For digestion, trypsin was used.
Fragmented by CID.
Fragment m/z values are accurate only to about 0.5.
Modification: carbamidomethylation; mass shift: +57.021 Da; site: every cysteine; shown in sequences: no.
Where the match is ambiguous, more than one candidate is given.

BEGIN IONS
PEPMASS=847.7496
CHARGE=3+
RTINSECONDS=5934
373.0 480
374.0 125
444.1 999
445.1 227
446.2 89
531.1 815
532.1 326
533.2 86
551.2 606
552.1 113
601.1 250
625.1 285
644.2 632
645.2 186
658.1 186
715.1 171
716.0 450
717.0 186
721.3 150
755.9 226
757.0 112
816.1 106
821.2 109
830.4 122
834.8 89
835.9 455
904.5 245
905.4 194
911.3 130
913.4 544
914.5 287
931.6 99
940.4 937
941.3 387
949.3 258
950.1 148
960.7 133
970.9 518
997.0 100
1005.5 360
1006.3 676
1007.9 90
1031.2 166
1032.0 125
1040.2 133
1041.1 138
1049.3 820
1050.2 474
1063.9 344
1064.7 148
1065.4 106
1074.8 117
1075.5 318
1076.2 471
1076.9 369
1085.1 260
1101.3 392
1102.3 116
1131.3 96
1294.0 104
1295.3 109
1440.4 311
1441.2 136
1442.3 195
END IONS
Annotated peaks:
444.1  y4+
940.4  b17-H2O++
1049.3  b19++
531.1  y5+
1006.3  b18++
644.2  y6+
551.2  y11++
913.4  y17++
970.9  y18++
373.0  y3+
716.0  b6+
1101.3  y11+
1063.9  y19++
532.1  y5+ isotope
1440.4  b12+
625.1  y12++
1085.1  b20++
949.3  b17++
601.1  b5+
445.1  y4+ isotope
755.9  y14++
645.2  y6+ isotope
717.0  b6+ isotope
715.1  y7+
1031.2  b9+
1441.2  b12+ isotope
1032.0  b9+ isotope
374.0  y3+ isotope
1102.3  y11+ isotope
816.1  y8+
997.0  b18-H2O++
Candidate: SLDVWDPFADFFPSTTALSAPTR
Confidence in the match: almost certain, 99%
Molecular formula: C118H169N27O36; Calculated mass: 2540.2224 Da; Precursor error: +1.8 ppm; Intensity explained: 65%; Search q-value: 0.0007; Measured neutral mass: 2540.227 Da; Termini: one end was not made by the enzyme; Residues whose order the peaks leave open: S1-V4, P7-A9, D10-F11, P13-T15, P21-R23